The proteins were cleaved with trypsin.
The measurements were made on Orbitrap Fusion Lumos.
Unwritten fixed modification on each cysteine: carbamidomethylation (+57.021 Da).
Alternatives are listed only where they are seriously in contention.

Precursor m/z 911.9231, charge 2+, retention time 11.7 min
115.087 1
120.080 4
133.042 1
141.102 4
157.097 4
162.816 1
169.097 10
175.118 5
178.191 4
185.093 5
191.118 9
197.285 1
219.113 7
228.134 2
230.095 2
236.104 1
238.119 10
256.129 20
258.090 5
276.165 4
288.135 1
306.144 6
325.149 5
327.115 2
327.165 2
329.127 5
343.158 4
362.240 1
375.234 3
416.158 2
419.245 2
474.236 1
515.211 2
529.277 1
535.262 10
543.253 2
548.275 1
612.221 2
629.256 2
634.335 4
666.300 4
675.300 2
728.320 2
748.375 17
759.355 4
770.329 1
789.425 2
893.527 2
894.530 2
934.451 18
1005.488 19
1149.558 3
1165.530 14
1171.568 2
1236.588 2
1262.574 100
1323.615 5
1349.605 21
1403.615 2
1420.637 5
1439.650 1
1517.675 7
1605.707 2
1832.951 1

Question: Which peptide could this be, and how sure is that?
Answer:
  AFSPASPCAWNVCVTR - 0.99

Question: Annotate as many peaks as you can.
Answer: imm F (120.080), imm C(cam) (133.042), internal PA-CO (141.102), internal SP-CO (157.097), internal PA (169.097), y1 (175.118), internal SP (185.093), a2 (191.118), b2 (219.113), internal PC-CO (230.095), internal SPA-H2O (238.119), internal SPA (256.129), internal PC (258.090), y2 (276.165), b3-H2O (288.135), b3 (306.144), internal PCA (329.127), internal SPAS (343.158), y3 (375.234), internal ASPC (416.158), b5 (474.236), y4 (535.262), b6-H2O (543.253), y5 (634.335), y11-H2O 2+ (666.300), y11 2+ (675.300), internal PCAWNV (728.320), y6 (748.375), y13 2+ (759.355), y7 (934.451), y8 (1005.488), y9 (1165.530), y10 (1262.574), y11 (1349.605), y12-NH3 (1403.615), y12 (1420.637), y13 (1517.675)

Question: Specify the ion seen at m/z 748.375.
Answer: The peak at m/z 748.375 is assigned to y6, which represents the last 6 residues (NVCVTR), charge 1+.

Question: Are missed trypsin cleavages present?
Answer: Zero missed sites.

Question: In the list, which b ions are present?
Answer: b2, b3 and b5.

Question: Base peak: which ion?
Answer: Identity of m/z 1262.574: y10 - the last 10 residues (PCAWNVCVTR), charge 1+.